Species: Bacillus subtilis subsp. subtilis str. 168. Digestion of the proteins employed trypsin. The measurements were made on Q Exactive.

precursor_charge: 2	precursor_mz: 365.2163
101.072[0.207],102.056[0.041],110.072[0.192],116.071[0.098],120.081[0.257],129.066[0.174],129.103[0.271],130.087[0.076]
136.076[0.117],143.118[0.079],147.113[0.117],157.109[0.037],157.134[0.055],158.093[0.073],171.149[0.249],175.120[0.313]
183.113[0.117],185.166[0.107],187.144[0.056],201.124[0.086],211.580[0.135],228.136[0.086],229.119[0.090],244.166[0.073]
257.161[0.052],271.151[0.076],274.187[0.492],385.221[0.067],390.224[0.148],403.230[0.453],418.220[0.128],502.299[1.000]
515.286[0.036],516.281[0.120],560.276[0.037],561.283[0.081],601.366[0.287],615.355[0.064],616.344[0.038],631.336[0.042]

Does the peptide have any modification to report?
No, none to report.

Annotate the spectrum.
y1: 175.120
y2: 274.187
y3: 403.230
y4: 502.299
y5: 601.366
b2: 129.066
b3: 228.136
y1-H2O: 157.109
y1-NH3: 158.093
y2-NH3: 257.161
y3-H2O: 385.221
a2: 101.072
VE-CO internal: 201.124
VE internal: 229.119
imm(E): 102.056

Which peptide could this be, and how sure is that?
1) GAVVEVR - near certain

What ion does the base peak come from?
The ion y4 gives the peak at m/z 502.299; it corresponds to the last 4 residues (VEVR), charge 1+.

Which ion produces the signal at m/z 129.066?
Identity of m/z 129.066: b2 - the first 2 residues (GA), charge 1+.

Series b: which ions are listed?
b2 and b3.

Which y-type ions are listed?
y1, y2, y3, y4 and y5.